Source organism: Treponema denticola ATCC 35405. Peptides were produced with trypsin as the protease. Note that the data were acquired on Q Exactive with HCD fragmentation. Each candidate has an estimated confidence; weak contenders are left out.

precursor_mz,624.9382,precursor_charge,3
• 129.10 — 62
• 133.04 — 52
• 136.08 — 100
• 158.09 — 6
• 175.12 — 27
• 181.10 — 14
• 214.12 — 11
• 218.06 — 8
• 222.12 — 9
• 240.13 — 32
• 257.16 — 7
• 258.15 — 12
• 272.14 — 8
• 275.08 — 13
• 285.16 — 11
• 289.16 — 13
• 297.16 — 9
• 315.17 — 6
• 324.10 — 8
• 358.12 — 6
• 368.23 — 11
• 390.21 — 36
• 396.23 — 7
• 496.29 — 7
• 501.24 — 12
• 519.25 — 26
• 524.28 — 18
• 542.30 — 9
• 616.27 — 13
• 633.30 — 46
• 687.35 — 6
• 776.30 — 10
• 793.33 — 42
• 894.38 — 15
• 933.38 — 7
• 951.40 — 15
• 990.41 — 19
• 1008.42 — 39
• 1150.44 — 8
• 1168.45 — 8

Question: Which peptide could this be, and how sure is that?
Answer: EKGVGAYC[Carbamidomethyl]GGTC[Carbamidomethyl]NETNR, high

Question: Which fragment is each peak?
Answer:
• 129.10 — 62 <n/a>
• 133.04 — 52 <immonium C(cam)>
• 136.08 — 100 <immonium Y>
• 158.09 — 6 <y1-NH3>
• 175.12 — 27 <y1>
• 181.10 — 14 <n/a>
• 214.12 — 11 <int. GVG>
• 218.06 — 8 <int. C[Carbamidomethyl]G>
• 222.12 — 9 <n/a>
• 240.13 — 32 <b2-H2O>
• 257.16 — 7 <n/a>
• 258.15 — 12 <b2>
• 272.14 — 8 <y2-NH3>
• 275.08 — 13 <int. C[Carbamidomethyl]N>
• 285.16 — 11 <int. GVGA>
• 289.16 — 13 <y2>
• 297.16 — 9 <b3-H2O>
• 315.17 — 6 <b3>
• 324.10 — 8 <int. YC[Carbamidomethyl]>
• 358.12 — 6 <n/a>
• 368.23 — 11 <n/a>
• 390.21 — 36 <y3>
• 396.23 — 7 <b4-H2O>
• 496.29 — 7 <n/a>
• 501.24 — 12 <y4-H2O>
• 519.25 — 26 <y4>
• 524.28 — 18 <b6-H2O>
• 542.30 — 9 <b6>
• 616.27 — 13 <y5-NH3>
• 633.30 — 46 <y5>
• 687.35 — 6 <b7-H2O>
• 776.30 — 10 <y6-NH3>
• 793.33 — 42 <y6>
• 894.38 — 15 <y7>
• 933.38 — 7 <y8-H2O>
• 951.40 — 15 <y8>
• 990.41 — 19 <y9-H2O>
• 1008.42 — 39 <y9>
• 1150.44 — 8 <y10-H2O>
• 1168.45 — 8 <y10>